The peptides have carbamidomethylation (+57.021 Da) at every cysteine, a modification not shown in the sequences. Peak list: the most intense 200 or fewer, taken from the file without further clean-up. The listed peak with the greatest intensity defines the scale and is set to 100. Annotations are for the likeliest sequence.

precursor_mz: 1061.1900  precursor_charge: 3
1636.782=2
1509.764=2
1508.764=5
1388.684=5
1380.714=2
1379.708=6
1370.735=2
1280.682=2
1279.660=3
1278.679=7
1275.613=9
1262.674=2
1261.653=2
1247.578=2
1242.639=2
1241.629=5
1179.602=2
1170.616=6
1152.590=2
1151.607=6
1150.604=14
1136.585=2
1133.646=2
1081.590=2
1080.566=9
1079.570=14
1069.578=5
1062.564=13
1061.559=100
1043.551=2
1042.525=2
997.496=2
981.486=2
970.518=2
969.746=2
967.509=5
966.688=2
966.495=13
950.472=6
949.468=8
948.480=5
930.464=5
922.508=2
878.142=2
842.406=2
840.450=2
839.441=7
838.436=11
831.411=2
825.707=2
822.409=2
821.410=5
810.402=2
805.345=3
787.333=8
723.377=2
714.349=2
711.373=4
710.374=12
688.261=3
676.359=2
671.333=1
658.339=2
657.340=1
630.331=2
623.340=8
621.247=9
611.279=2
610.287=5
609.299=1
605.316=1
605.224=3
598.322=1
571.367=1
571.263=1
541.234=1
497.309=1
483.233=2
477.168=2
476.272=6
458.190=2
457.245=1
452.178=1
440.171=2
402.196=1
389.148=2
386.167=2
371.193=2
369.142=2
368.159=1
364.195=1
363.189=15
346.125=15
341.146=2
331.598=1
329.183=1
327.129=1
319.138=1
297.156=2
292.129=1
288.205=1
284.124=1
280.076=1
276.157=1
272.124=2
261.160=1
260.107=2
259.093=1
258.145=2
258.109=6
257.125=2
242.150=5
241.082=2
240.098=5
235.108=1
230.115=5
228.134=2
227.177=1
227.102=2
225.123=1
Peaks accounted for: y2 276.157 | y3 363.189 | y4 476.272 | y5 623.340 | y6 710.374 | y7 838.436 | y8 966.495 | y9 1079.570 | y10 1150.604 | y11 1278.679 | y12 1379.708 | y13 1508.764 | b3 346.125 | b4 477.168 | b5 605.224 | b7 805.345 | y2-H2O 258.145 | y7-NH3 821.410 | y8-H2O 948.480 | y8-NH3 949.468 | y11-NH3 1261.653 | y14-NH3²⁺ 810.402 | y20-H2O²⁺ 1179.602 | y22-H2O²⁺ 1279.660 | b6-H2O 688.261 | b7-H2O 787.333 | internal LL 227.177 | internal VQ 228.134 | internal QT 230.115 | internal SF 235.108 | internal QE-H2O 240.098 | internal EE-H2O 241.082 | internal QL 242.150 | internal QQ 257.125 | internal QE 258.109 | internal EE 259.093 | internal MQ 260.107 | internal FL 261.160 | internal QTV 329.183 | internal QQE-H2O 368.159 | internal EQL 371.193 | internal QQE 386.167 | internal EMQ 389.148 | internal QTVQ 457.245 | y3+i 364.195 | y6+i 711.373 | y7-NH3+i 822.409 | y7+i 839.441 | y7+2i 840.450 | y8-NH3+i 950.472 | y9+i 1080.566 | y10+i 1151.607 | y12+i 1380.714 | y13+i 1509.764
Leading candidate: SEEMQTVQQEQLLQETQALQQSFLSEK picked at isotope +1
Posterior probability: 85%
PTMs: none
Molecular formula: C134H218N36O51S
Theoretical neutral mass: 3179.5292 Da
Intensity explained: 50%
Bonds covered: 16 of 26
From protein: Plectin (PLEC, Q15149)
Protein positions: 2610-2636
Measured neutral mass: 3180.548 Da (M+1 peak)

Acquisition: Species: Homo sapiens. Conditions of this sample: material: colon mucosa biopsy (sigmoid); clinical group: ulcerative colitis (non-inflamed tissue); method: nanoLC C18, Q Exactive Plus, positive DDA, label-free. The sample was digested using trypsin. Method used for fragmentation: HCD.